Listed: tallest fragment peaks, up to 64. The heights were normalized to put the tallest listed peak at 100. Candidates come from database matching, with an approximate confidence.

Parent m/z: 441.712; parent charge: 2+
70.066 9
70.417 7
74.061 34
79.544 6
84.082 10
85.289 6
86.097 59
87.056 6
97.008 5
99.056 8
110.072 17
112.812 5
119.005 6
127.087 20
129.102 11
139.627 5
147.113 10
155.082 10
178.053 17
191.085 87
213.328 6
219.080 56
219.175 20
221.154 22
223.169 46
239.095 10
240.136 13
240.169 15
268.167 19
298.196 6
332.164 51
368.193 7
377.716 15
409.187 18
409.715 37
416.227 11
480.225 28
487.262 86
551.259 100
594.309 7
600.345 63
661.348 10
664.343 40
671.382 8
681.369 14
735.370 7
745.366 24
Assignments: 551.259 is y5; 191.085 is a2; 487.262 is y5-CH4SO; 600.345 is y6-CH4SO; 86.097 is imm L/I; 219.080 is b2; 332.164 is b3; 664.343 is y6; 409.715 is p-CH4SO 2+; 480.225 is y4; 268.167 is b3-CH4SO; 409.187 is y3; 416.227 is y4-CH4SO; 155.082 is b2-CH4SO; 671.382 is y7-CH4SO; 368.193 is y7 2+; 735.370 is y7
Leading candidate: M(+15.99)AIAASM(+15.99)R 0.99
Backbone bonds with an ion: 5 of 7
Source protein: Small ribosomal subunit protein uS3 (rpsC, A5FMZ4)
Position in protein: 135-142
Protein's organism: Flavobacterium johnsoniae
Order taken from the database: S6-R8

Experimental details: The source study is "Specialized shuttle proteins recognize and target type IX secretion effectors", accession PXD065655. Sample organism: Flavobacterium johnsoniae. The sample: strain: CJ1827 (streptomycin-resistant derivative of ATCC 17061); material: cell lysate; medium: Casitone Yeast Extract (CYE); extract: anti-GFP co-immunoprecipitation after DSSO cross-linking. Protease for the digest: trypsin. The data come from Q Exactive Plus. The peak lists were processed by MaxQuant, which moves fragments of known charge to their 1+ m/z.